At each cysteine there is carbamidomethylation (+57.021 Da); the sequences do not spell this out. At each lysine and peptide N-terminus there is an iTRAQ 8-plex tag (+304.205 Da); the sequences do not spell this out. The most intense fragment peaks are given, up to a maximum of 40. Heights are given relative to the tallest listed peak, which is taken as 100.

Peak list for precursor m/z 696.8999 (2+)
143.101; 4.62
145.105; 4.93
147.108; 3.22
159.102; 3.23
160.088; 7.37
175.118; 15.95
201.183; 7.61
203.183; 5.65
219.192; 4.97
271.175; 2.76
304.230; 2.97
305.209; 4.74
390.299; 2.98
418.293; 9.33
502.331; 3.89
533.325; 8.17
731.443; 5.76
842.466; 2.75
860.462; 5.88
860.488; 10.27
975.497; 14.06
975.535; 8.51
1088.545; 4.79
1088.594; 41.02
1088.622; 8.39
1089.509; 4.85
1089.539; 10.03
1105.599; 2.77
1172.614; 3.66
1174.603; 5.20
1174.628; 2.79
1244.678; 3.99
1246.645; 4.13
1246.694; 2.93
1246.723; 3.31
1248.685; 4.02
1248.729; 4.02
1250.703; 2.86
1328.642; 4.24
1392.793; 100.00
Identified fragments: [(175.12, "y1 +R"), (502.33, "y4 +TLL"), (731.44, "y6 +TQ"), (860.49, "y7 +E"), (975.50, "y8 +D"), (418.29, "b1 +L"), (533.33, "b2 +D"), (1105.60, "b7"), (271.18, "y2-NH3"), (842.47, "y7-H2O"), (1088.59, "b7-NH3"), (390.30, "a1"), (1392.79, "p"), (305.21, "whole tag")]
Possible identities:
- LDETQTLLR (prob. 99%)
Formula: C53[13C]7H105N16[15N]O20 | Calculated mass: 1391.7927 Da | Precursor error: -5.3 ppm | Bond coverage: 6 of 8 | Protein: Dynactin subunit 1 (Dctn1, O08788) | Protein positions: 998-1006

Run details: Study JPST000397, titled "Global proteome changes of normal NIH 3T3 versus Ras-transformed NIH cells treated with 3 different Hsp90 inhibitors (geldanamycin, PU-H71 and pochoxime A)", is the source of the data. Material from Mus musculus was analysed. Recorded for this sample: material: cultured fibroblast cells; time: 24 h treatment; medium: DMEM with 10% fetal bovine serum; mixed in run: normal NIH-3T3 and Ras-transformed NIH-3T3 cells treated with vehicle (DMSO), geldanamycin, PU-H71 or pochoxime A. Peptides were produced with trypsin as the protease. Acquisition instrument: TripleTOF 5600.